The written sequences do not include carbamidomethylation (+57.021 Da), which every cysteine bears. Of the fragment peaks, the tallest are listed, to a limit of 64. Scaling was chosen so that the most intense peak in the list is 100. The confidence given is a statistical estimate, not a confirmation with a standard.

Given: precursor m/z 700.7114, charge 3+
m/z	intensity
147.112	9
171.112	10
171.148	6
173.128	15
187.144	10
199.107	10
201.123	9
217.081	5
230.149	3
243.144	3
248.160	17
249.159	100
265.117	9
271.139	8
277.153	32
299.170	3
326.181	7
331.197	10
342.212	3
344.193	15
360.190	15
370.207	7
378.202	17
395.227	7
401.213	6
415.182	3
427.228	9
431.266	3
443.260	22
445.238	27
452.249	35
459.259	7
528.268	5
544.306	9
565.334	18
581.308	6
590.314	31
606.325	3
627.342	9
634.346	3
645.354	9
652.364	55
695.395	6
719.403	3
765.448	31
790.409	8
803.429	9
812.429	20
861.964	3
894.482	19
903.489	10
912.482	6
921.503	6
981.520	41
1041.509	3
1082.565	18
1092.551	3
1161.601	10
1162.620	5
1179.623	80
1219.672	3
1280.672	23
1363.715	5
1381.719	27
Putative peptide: IYTVK[GG]TTPTSELSLGFTK
Conf.: secure, 99%
Bonds covered: 16 of 17
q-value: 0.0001
Protein match: Macrophage-expressed gene 1 protein (Mpeg1, A1L314)
Position in protein: 156-173
Species: Mus musculus
Precursor neutral mass: 2099.112 Da
Fragment matches:
147.112	9	y1
171.112	10	int LG
171.148	6	none
173.128	15	int TV-CO
187.144	10	none
199.107	10	int TP
201.123	9	int TV
217.081	5	int SE
230.149	3	y2-H2O
243.144	3	none
248.160	17	y2
249.159	100	a2
265.117	9	int YT
271.139	8	none
277.153	32	b2
299.170	3	none
326.181	7	int K[GG]T-H2O
331.197	10	none
342.212	3	int VK[GG]
344.193	15	int K[GG]T
360.190	15	b3-H2O
370.207	7	none
378.202	17	b3
395.227	7	y3
401.213	6	none
415.182	3	int PTSE
427.228	9	int K[GG]TT-H2O
431.266	3	none
443.260	22	int TVK[GG]
445.238	27	int K[GG]TT
452.249	35	y4
459.259	7	b4-H2O
528.268	5	int PTSEL
544.306	9	int TVK[GG]T
565.334	18	y5
581.308	6	y11-H2O 2+
590.314	31	y11 2+
606.325	3	int YTVK[GG]
627.342	9	none
634.346	3	y6-H2O
645.354	9	none
652.364	55	y6
695.395	6	none
719.403	3	b5
765.448	31	y7
790.409	8	none
803.429	9	b6-NH3
812.429	20	y14 2+
861.964	3	y15 2+
894.482	19	y8
903.489	10	b7-H2O
912.482	6	y16 2+
921.503	6	b7
981.520	41	y9
1041.509	3	none
1082.565	18	y10
1092.551	3	none
1161.601	10	y11-H2O
1162.620	5	none
1179.623	80	y11
1219.672	3	none
1280.672	23	y12
1363.715	5	y13-H2O
1381.719	27	y13

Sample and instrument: The sample was prepared from Mus musculus. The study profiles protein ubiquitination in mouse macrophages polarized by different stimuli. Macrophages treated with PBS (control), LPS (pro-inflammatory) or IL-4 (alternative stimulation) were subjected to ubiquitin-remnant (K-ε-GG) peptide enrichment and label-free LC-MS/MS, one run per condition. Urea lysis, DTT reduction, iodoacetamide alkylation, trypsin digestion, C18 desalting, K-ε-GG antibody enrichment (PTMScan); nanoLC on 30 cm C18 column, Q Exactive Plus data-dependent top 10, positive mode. Conditions of this sample: material: macrophages; treatment: vehicle (PBS); extract: K-ε-GG ubiquitin remnant peptide enrichment. Cleavage enzyme: trypsin. Acquired with HCD fragmentation.